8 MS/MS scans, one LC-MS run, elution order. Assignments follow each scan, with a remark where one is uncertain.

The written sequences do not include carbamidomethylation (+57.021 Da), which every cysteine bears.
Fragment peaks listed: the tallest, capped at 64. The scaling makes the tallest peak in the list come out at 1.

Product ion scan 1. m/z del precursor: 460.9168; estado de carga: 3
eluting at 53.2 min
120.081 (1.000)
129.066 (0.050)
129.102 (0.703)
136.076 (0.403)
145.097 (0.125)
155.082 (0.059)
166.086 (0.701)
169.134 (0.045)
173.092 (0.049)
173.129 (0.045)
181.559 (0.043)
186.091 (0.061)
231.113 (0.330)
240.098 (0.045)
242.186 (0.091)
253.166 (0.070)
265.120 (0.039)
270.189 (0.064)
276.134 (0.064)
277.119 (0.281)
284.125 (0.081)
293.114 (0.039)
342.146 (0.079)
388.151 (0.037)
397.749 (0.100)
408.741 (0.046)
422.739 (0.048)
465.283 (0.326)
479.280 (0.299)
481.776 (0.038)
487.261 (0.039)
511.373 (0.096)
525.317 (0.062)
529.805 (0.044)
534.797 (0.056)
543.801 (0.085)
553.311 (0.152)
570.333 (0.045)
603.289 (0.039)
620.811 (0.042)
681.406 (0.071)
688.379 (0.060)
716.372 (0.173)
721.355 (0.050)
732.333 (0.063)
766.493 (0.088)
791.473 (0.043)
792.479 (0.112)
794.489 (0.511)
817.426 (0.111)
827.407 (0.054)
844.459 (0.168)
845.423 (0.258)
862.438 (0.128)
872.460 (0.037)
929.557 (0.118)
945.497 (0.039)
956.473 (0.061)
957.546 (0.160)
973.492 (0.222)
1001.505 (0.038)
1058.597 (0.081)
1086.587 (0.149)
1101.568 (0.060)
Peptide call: IKIRPGEYEQF at M+1 (confidence 98%)
Calculated monoisotopic mass: 1378.7245 Da; Share of listed intensity explained: 51%; Bonds covered: 6 of 10; Protein: Band 4.1-like protein 1 (EPB41L1, Q9H4G0)
Fragment assignments:
imm. F 120.081
imm. Y 136.076
internal PG 155.082
y1+ 166.086
b3-H2O++ 169.134
b2+ 242.186
internal EY-CO 265.120
y2-H2O+ 276.134
y2-NH3+ 277.119
internal PGE 284.125
internal EY 293.114
b7++ 397.749
b8++ 479.280
b4+ 511.373
b9-H2O++ 534.797
b9++ 543.801
a7+ 766.493
b7+ 794.489
a8+ 929.557
b8+ 957.546
a9+ 1058.597
b9+ 1086.587

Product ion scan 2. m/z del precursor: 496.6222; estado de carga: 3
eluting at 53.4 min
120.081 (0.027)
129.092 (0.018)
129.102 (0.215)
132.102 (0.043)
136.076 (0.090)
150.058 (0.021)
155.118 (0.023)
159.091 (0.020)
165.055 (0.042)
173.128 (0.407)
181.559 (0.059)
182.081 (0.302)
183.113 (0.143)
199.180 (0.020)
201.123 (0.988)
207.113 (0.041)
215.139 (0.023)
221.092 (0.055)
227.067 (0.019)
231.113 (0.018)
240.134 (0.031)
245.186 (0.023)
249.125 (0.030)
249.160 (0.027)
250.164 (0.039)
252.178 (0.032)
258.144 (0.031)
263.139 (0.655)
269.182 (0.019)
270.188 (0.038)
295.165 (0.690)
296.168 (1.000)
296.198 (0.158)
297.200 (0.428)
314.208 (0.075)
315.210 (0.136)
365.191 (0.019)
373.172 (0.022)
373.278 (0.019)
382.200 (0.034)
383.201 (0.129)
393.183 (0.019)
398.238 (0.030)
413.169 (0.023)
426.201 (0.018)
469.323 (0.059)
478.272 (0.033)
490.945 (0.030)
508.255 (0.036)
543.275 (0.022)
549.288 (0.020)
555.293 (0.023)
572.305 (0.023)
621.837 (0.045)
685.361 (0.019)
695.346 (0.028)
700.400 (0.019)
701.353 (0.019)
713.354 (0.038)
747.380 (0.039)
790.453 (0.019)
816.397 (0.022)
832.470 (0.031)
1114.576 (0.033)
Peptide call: KEDGISAAKDVKLL at M+1 (confidence 90%)
Calculated monoisotopic mass: 1485.8403 Da; Share of listed intensity explained: 15%; Bonds covered: 8 of 13; Protein: Guanine nucleotide-binding protein G(o) subunit alpha (GNAO1, P09471)
Fragment assignments:
y1+ 132.102
b2-H2O+ 240.134
y2+ 245.186
b2+ 258.144
b5-H2O++ 263.139
b3+ 373.172
y3+ 373.278
b4-NH3+ 413.169
b10++ 508.255
b5+ 543.275
b12++ 621.837
b7+ 701.353
b11+ 1114.576

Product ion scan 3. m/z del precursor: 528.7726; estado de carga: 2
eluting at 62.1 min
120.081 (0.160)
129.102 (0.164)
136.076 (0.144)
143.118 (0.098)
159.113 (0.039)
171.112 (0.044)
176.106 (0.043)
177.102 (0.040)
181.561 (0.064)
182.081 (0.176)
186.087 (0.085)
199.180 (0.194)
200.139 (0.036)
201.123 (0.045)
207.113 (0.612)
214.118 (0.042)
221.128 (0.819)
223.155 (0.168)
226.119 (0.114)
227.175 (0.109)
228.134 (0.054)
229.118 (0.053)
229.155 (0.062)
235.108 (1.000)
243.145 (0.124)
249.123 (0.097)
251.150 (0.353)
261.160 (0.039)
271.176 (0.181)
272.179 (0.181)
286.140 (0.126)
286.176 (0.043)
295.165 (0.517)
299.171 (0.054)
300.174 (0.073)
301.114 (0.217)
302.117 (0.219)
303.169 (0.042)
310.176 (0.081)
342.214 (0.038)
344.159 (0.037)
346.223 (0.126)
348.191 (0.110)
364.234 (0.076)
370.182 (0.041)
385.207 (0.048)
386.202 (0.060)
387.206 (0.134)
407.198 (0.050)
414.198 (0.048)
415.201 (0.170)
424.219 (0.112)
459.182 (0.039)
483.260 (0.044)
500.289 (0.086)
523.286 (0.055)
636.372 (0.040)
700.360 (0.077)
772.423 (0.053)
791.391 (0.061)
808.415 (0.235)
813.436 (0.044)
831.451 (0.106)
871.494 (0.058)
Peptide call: TFGDLVNKY (confidence 98%)
Calculated monoisotopic mass: 1055.5288 Da; Share of listed intensity explained: 25%; Bonds covered: 6 of 8; Protein: TBC1 domain family member 24 (TBC1D24, Q9ULP9); Cleavage: one end was not made by the enzyme
Fragment assignments:
imm. F 120.081
imm. Y 136.076
y1+ 182.081
a2+ 221.128
b2+ 249.123
internal GDL 286.140
y2+ 310.176
internal VNK 342.214
internal GDLV 385.207
y3+ 424.219
y4+ 523.286
y5+ 636.372
y7-NH3+ 791.391
y7+ 808.415

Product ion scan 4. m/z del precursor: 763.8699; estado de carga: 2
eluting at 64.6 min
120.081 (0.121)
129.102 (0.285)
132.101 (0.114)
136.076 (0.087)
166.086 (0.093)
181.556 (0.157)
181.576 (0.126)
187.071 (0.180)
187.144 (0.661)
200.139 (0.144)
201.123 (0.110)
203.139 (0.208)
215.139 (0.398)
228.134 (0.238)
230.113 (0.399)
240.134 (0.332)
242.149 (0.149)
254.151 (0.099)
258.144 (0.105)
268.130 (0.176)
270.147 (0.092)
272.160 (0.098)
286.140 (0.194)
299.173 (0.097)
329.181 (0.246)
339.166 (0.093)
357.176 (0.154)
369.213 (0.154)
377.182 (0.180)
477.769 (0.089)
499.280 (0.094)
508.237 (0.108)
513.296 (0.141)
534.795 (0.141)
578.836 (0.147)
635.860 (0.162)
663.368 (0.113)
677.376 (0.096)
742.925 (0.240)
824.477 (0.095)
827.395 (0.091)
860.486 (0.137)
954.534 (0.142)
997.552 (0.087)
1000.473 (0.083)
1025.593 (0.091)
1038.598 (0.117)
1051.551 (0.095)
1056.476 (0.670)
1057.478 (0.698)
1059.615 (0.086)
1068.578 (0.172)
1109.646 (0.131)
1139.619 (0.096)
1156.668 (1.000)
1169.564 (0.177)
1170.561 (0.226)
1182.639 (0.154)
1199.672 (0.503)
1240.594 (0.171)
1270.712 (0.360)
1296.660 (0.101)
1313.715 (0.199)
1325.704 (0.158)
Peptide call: EGVAIGGDRYPGSTF at M+1 (confidence 99%)
Calculated monoisotopic mass: 1524.7209 Da; Share of listed intensity explained: 29%; Bonds covered: 7 of 14; Protein: ATP-citrate synthase (ACLY, P53396)
Fragment assignments:
imm. F 120.081
imm. Y 136.076
y1+ 166.086
b2+ 187.071
a3+ 258.144
b3-H2O+ 268.130
b3+ 286.140
a4+ 329.181
b4-H2O+ 339.166
b4+ 357.176
y5+ 508.237
y7+ 827.395
b10-H2O+ 1000.473
y10+ 1056.476
y10+ iso1 1057.478
y11+ 1169.564
y11+ iso1 1170.561
y12+ 1240.594

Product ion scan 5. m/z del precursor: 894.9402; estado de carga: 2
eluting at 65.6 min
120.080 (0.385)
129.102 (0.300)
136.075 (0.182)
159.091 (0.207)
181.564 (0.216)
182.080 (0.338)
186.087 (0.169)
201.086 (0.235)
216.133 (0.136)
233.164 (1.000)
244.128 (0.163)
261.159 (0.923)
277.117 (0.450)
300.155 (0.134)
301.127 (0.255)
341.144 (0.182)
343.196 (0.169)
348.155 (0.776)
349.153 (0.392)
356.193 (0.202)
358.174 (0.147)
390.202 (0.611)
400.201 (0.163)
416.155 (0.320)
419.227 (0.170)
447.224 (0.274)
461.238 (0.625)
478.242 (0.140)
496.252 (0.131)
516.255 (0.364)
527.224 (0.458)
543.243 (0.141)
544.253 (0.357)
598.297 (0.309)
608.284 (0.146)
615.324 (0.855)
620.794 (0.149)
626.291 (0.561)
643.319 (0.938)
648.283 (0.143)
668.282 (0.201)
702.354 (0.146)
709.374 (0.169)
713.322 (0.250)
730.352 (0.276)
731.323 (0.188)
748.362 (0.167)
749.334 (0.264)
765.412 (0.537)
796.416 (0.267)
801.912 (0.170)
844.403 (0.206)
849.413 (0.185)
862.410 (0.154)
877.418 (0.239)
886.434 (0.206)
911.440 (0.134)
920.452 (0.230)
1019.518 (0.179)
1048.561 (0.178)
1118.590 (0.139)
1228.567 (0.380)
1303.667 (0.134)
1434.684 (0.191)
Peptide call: IFEAVSTEDSKTIQGY at M+1 (confidence 99%)
Calculated monoisotopic mass: 1786.8625 Da; Share of listed intensity explained: 35%; Bonds covered: 7 of 15; Protein: Raftlin (RFTN1, Q14699)
Fragment assignments:
imm. F 120.080
imm. Y 136.075
y1+ 182.080
a2+ 233.164
b2+ 261.159
internal EAV 300.155
internal TIQ 343.196
internal FEA 348.155
b3+ 390.202
y8-H2O++ 447.224
b4+ 461.238
b13-H2O++ 702.354
y7+ 796.416
b8+ 877.418
y8+ 911.440
y11+ 1228.567

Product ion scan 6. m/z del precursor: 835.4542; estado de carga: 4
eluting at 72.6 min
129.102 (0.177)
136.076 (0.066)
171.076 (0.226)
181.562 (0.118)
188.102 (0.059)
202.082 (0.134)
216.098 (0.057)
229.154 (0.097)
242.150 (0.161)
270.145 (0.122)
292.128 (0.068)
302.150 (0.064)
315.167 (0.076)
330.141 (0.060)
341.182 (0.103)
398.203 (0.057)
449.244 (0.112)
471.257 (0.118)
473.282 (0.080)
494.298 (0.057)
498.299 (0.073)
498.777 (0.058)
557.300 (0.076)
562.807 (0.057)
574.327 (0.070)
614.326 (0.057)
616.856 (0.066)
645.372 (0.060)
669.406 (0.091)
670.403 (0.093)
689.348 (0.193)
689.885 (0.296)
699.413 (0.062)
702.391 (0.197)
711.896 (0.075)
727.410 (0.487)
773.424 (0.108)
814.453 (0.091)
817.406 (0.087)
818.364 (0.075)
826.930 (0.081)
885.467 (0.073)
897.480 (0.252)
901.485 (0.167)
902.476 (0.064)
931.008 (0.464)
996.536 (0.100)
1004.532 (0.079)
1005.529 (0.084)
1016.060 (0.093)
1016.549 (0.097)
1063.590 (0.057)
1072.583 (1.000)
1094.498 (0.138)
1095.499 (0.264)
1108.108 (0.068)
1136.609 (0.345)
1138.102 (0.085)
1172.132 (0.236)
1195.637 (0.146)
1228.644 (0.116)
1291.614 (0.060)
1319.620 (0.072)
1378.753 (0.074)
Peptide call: TGAKGAAGLP(ox)GVAGAP(ox)GLP(ox)GPRGIP(ox)GPVGAAGATGARGL (confidence 30%)
Fragment assignments:
internal P(ox)G 171.076
internal AGL 242.150
internal P(ox)GV 270.145
b4-NH3+ 341.182
b5-NH3+ 398.203
b11++ 449.244
y5+ 473.282
b12++ 498.777
b7+ 557.300
b14++ 562.807
y6+ 574.327
b8+ 614.326
y7+ 645.372
a9+ 699.413
y8+ 702.391
b9+ 727.410
y9+ 773.424
b11+ 897.480
y11+ 901.485
y21++ 931.008
b12+ 996.536
y23++ 1016.060
y24-H2O++ 1063.590
y24++ 1072.583
y25++ 1108.108
y26++ 1136.609
y27++ 1172.132
b15+ 1195.637

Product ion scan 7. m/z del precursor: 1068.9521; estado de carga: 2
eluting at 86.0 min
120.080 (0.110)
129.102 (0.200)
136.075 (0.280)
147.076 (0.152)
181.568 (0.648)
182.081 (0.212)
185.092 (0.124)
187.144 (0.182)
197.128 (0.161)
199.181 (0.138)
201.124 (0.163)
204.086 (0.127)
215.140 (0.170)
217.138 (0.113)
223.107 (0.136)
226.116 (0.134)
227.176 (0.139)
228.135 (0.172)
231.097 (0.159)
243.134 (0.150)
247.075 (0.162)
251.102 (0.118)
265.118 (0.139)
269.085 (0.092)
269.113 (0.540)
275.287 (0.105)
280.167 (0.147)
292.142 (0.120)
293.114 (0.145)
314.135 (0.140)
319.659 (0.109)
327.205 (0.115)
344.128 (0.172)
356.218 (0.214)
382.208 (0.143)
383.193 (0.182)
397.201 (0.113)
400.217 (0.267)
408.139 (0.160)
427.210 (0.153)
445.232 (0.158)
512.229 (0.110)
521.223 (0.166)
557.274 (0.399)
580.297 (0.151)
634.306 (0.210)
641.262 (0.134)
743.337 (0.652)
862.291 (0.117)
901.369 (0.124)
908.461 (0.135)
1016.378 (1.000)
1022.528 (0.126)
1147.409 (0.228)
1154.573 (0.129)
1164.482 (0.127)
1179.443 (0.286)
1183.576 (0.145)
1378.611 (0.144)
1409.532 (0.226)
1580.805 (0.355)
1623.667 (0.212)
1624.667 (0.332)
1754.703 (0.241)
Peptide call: LTTEYPGHYGEEMDMISY at M+1 (confidence 90%)
Calculated monoisotopic mass: 2134.8864 Da; Share of listed intensity explained: 20%; Bonds covered: 6 of 17; Protein: Dermatopontin (DPT, Q07507)
Fragment assignments:
imm. Y 136.075
y1+ 182.081
a2+ 187.144
b2-H2O+ 197.128
b2+ 215.140
y2-H2O+ 251.102
y2+ 269.113
b4+ 445.232
b14+ 1623.667
b14+ iso1 1624.667
b15+ 1754.703

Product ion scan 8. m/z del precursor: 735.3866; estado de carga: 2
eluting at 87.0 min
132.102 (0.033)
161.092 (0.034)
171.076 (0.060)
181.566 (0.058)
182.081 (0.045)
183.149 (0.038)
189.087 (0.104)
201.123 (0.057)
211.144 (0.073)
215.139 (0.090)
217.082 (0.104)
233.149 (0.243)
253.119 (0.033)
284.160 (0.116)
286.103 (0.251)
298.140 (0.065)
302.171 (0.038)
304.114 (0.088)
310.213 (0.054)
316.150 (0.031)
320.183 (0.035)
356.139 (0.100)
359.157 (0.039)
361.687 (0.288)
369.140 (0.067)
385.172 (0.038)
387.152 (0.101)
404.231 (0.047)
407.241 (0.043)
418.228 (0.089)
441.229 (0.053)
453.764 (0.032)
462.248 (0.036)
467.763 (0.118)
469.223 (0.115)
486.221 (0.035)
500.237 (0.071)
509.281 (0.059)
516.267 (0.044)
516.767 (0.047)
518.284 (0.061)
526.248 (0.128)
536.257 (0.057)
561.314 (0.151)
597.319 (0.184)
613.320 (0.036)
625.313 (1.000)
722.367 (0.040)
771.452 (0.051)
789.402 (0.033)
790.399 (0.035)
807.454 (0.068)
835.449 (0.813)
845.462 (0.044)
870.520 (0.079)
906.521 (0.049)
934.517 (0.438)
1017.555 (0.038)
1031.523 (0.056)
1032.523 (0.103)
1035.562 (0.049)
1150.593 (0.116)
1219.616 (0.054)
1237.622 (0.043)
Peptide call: M(ox)AHLGVPIVTDSTL (confidence 95%)
Calculated monoisotopic mass: 1468.7596 Da; Share of listed intensity explained: 85%; Bonds covered: 11 of 13; Protein: Syntaxin-binding protein 1 (STXBP1, P61764); Cleavage: one end was not made by the enzyme
Fragment assignments:
y1+ 132.102
internal ST-CO 161.092
internal ST-H2O 171.076
internal PI-CO 183.149
internal ST 189.087
internal VT 201.123
internal PI 211.144
y2-H2O+ 215.139
internal TD 217.082
y2+ 233.149
internal TDS-H2O 286.103
internal VTD-H2O 298.140
y3-H2O+ 302.171
internal TDS 304.114
internal VPI 310.213
internal VTD 316.150
y3+ 320.183
b3+ 356.139
b7++ 361.687
internal HLGV 407.241
b8++ 418.228
a4+ 441.229
b5-CH4SO+ 462.248
b9++ 467.763
b4+ 469.223
b10-H2O++ 509.281
b10++ 518.284
b5+ 526.248
y5+ 536.257
b6-CH4SO+ 561.314
a6+ 597.319
internal PIVTDS 613.320
b6+ 625.313
b7+ 722.367
b8-CH4SO+ 771.452
a8+ 807.454
b8+ 835.449
y8+ 845.462
b9-CH4SO+ 870.520
a9+ 906.521
b9+ 934.517
b10-H2O+ 1017.555
b10+ 1035.562
b11+ 1150.593
b12-H2O+ 1219.616
b12+ 1237.622

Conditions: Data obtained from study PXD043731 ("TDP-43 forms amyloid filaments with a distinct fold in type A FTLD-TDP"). Sample species: Homo sapiens. The sample was digested using chymotrypsin. Run on Orbitrap Eclipse, fragmented with HCD.